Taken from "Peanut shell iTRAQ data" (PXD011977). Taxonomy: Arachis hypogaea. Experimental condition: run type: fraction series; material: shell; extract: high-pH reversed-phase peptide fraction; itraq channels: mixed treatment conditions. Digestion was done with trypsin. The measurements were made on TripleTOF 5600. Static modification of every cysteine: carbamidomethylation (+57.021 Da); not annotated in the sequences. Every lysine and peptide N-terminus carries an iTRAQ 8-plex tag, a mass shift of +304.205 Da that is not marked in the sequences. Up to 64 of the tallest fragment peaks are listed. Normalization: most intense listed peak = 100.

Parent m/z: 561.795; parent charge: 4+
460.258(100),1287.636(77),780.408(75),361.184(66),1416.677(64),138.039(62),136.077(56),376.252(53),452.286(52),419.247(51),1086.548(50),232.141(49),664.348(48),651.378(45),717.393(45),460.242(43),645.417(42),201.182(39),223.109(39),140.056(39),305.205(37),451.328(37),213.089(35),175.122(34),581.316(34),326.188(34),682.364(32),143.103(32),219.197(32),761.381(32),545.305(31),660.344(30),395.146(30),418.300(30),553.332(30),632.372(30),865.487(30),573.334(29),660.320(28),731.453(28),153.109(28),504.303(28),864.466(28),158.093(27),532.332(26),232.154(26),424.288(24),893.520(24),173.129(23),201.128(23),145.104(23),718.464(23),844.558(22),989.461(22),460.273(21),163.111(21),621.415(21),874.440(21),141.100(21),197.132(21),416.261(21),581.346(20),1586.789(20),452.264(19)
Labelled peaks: 175.122 is y1; 416.261 is y3; 545.305 is y4; 660.320 is y5; 761.381 is y6; 1086.548 is y9; 452.286 is b1; 581.316 is b2; 682.364 is b3; 158.093 is y1-NH3; 664.348 is b3-H2O; 864.466 is b5-H2O; 424.288 is a1; 553.332 is a2; 136.077 is imm. Y
Top hit: FETLSYLPDLTDEQLR (prob. 0.99)
Modified residues: only the fixed ones
Molecular formula: C94[13C]7H158N23[15N]O33
Monoisotopic mass: 2243.1628 Da
Explained intensity: 23%
Bond coverage: 9 of 15
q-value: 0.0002
Protein match: Ribulose bisphosphate carboxylase small subunit (rbcS, A0A075M506)
Protein positions: 63-78
Organism: Arachis hypogaea
Neutral mass: 2243.151 Da
Residues the ladder does not order: L4-L7, P8-L10, Q14-L15